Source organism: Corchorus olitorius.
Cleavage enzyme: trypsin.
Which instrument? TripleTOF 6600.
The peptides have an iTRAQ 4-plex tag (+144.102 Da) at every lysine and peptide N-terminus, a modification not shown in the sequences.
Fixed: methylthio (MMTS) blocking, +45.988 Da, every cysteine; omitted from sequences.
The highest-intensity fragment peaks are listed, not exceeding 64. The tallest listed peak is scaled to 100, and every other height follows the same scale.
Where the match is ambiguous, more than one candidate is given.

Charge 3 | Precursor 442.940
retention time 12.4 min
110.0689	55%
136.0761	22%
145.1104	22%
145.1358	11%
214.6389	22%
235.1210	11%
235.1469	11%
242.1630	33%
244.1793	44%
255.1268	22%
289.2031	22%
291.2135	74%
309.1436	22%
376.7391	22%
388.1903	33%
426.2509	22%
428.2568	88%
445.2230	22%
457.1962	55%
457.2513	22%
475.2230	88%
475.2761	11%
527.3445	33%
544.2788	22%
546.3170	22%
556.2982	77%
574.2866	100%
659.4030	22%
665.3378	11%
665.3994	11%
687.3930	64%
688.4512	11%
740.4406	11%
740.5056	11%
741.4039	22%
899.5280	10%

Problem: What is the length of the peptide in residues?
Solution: Peptide length = 10 residues.

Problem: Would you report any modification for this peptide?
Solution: None to report.

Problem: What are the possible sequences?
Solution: GADSVLLVHK
Match probability: 0.99

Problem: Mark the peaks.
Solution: y1 291.2135; y2++ 214.6389; y3 527.3445; b3 388.1903; b4 475.2230; b5 574.2866; b8 899.5280; imm H 110.0689

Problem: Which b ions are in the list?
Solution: b3, b4, b5 and b8.